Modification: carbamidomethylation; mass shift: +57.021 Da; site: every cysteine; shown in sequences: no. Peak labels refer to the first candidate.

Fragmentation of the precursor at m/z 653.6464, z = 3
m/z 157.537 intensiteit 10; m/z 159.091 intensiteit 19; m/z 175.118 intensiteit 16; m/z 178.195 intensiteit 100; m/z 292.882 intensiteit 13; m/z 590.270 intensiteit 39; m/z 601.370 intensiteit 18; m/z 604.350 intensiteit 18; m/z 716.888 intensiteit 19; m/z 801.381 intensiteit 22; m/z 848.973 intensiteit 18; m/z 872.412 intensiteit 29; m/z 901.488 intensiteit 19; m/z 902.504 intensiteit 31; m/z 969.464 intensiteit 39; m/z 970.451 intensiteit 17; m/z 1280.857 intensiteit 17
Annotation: 801.381 -> y(7); 872.412 -> y(8); 969.464 -> y(9); 159.091 -> immonium W
Putative peptide: GGTWEFLQAPAFTGYGEK (60%)
Measured neutral mass: 1957.917 Da

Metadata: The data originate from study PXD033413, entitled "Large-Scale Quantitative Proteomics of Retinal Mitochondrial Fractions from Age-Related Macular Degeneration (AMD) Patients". Origin (species): Homo sapiens. Conditions of this sample: material: retinal pigment epithelium, organelle-enriched fraction; clinical group: no AMD (Minnesota Grading System stage 1). Enzyme: trypsin. Data acquired on Orbitrap Fusion Lumos.